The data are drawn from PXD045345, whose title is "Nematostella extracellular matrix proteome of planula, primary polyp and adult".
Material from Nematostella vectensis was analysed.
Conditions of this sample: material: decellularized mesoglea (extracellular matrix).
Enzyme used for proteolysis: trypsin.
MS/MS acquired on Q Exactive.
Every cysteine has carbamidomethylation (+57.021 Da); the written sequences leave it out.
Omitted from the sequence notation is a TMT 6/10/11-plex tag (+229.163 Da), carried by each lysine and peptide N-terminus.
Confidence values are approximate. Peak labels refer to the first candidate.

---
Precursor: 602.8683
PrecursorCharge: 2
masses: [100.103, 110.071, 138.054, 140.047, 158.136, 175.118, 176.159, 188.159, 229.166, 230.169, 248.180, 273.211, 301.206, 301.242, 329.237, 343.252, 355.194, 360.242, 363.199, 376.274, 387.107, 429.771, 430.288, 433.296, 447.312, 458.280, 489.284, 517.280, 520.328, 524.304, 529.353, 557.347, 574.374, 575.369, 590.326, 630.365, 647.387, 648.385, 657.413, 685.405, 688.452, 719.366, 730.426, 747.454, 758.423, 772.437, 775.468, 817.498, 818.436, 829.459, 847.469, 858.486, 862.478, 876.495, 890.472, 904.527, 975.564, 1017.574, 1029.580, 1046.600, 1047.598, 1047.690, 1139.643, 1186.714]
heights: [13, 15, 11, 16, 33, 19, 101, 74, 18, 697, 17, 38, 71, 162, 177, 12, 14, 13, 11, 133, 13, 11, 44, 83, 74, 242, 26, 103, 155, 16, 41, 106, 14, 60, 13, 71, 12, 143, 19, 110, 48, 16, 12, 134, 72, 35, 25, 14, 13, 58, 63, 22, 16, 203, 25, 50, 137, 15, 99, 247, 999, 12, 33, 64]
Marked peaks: 230.17 -> whole tag, 376.27 -> y1, 517.28 -> b3, 447.31 -> y2, 758.42 -> b5, 630.37 -> b4, 301.21 -> b1, 575.37 -> y3, 829.46 -> b6, 904.53 -> y6, 688.45 -> y4, 430.29 -> y2-NH3, 273.21 -> a1, 489.28 -> a3, 817.50 -> y5, 360.24 -> a2, 730.43 -> a5
Best hit: ASEIQAK
Confidence: near certain
Elemental formula: C47[13C]8H95N11[15N]2O16 | Theoretical neutral mass: 1203.7229 Da | Error: -0.7 ppm | Matched intensity: 29% | Bonds covered: 6 of 6 | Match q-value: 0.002 | Species: Nematostella vectensis | Residues the ladder does not order: none